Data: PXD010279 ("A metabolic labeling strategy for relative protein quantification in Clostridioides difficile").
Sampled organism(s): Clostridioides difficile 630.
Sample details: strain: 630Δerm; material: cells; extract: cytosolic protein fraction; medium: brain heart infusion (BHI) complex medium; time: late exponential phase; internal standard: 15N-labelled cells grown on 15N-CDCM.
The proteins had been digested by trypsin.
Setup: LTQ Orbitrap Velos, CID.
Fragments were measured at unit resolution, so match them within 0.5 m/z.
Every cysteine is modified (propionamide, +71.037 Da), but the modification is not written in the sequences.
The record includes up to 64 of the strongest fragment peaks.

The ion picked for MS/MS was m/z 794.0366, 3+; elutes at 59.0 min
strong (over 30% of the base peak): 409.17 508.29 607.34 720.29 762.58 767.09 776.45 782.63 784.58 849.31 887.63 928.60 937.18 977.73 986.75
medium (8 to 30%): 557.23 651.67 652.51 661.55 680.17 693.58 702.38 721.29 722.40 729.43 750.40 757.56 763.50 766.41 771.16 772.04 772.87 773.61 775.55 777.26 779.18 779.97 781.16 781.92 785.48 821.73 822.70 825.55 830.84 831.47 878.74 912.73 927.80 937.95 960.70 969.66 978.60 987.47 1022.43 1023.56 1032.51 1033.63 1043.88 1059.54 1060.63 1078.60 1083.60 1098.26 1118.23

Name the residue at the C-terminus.
It is lysine (K).

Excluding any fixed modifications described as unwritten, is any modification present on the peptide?
Yes, namely oxidation on M19.

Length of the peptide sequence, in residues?
Length: 20 residues.

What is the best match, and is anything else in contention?
#1 NAEEICKEANETQELVVDM(ox)K - almost certain, 99%

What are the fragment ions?
409.17 is y3; 508.29 is y4; 607.34 is y5; 720.29 is y6; 849.31 is y7; 1078.60 is y9; 661.55 is y11++; 825.55 is y14++; 912.73 is y15++; 1033.63 is y17++; 1098.26 is y18++; 557.23 is b5; 1059.54 is b9; 766.41 is b13++; 830.84 is b14++; 887.63 is b15++; 937.18 is b16++; 986.75 is b17++; 702.38 is b12++ or y6-H2O; 977.73 is y8 or b17-H2O++; 721.29 is y6 iso1; 1060.63 is b9 iso1

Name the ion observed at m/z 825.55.
The ion at m/z 825.55 is y14++, corresponding to the last 14 residues (KEANETQELVVDMK), charge 2+.

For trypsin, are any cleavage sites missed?
After K7; 1 in total.

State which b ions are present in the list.
b5, b9, b13, b14, b15, b16 and b17.